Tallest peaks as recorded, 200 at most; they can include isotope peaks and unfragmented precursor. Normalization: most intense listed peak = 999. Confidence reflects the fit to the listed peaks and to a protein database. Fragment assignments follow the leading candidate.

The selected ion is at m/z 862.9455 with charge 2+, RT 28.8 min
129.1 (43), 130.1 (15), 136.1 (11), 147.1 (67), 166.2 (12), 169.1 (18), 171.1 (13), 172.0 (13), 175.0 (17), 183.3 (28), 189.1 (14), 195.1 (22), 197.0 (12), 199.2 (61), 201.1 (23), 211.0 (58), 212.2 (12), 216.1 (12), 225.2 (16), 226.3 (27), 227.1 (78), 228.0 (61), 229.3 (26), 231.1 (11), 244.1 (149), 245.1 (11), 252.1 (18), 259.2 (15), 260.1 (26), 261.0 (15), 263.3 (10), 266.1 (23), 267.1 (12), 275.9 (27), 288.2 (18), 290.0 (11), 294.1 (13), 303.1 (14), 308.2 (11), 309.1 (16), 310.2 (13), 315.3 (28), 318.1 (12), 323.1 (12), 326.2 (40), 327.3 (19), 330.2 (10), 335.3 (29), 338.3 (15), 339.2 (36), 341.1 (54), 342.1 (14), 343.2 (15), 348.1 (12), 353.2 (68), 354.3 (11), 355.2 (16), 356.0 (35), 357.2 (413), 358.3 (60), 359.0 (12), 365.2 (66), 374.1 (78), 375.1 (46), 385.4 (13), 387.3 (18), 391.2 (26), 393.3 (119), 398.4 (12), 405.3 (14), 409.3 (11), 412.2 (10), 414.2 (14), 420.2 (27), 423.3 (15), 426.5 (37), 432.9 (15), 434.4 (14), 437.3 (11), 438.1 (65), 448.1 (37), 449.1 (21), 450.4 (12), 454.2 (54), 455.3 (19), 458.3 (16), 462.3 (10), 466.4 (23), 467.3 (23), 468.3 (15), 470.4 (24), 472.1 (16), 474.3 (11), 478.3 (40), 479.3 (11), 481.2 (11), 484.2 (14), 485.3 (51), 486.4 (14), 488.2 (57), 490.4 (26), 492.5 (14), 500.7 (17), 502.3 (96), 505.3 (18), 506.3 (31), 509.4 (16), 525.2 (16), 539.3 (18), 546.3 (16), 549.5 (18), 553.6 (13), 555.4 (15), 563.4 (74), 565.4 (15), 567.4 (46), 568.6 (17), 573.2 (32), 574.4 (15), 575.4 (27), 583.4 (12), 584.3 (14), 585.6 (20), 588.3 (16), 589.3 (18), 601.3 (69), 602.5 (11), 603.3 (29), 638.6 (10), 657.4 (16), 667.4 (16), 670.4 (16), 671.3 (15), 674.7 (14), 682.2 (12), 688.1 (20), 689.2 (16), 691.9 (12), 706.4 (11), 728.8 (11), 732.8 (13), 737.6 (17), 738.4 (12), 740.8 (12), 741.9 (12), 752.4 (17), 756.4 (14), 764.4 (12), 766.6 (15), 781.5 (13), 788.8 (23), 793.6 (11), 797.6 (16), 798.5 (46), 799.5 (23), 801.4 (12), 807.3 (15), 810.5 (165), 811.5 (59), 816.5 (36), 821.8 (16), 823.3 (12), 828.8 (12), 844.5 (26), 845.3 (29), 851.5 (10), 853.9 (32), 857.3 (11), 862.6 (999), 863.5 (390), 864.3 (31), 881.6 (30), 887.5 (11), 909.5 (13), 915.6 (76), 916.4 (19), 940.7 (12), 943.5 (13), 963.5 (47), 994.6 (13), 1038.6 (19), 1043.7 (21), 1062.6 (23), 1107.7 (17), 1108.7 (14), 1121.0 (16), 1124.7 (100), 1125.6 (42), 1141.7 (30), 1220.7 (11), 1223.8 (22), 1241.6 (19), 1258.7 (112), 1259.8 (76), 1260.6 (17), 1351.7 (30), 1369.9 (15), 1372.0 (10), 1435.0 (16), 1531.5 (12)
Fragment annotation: 357.2 y3+, 810.5 y7+, 244.1 y2+, 1124.7 y10+, 502.3 b4+, 374.1 b3+, 227.1 b2+, 915.6 b8+, 601.3 b5+, 147.1 y1+, 199.2 a2+, 358.3 y3+ isotope, 811.5 y7+ isotope, 567.4 y5-NH3+, 798.5 b7-H2O+, 129.1 y1-H2O+, 1125.6 y10+ isotope, 339.2 y3-H2O+, 816.5 b7+, 799.5 b7-H2O+ isotope, 916.4 b8+ isotope, 568.6 y5-NH3+ isotope, 670.4 b6-H2O+, 484.2 b4-H2O+, 602.5 b5+ isotope, 474.3 a4+
Leading candidate: PEM[Oxidation]QVSQVPEVQLPK
Chance of being right: 0.90
Competing matches: P[Oxidation]EMQVSQVPEVQLPK, 0.10
Localization is not certain.
Modified residues: oxidation on M3
Chemical formula: C75H125N19O25S
Precursor error: -2.9 ppm
Bond coverage: 9 of 14
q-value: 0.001
Organism: Mus musculus
Specificity: one end was not made by the enzyme
Order not shown by the fragments: P1-E2, S6-Q7, P9-Q12

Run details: The biological material was derived from Mus musculus. Conditions of this sample: strain: C57BL/6J; material: sciatic nerve myelin fraction (pooled nerves); extract: myelin isolated by sucrose gradient ultracentrifugation. The proteins underwent trypsin digestion. Which instrument and fragmentation? Orbitrap Fusion Lumos and HCD. Expect fragment mass errors of up to 0.5 m/z.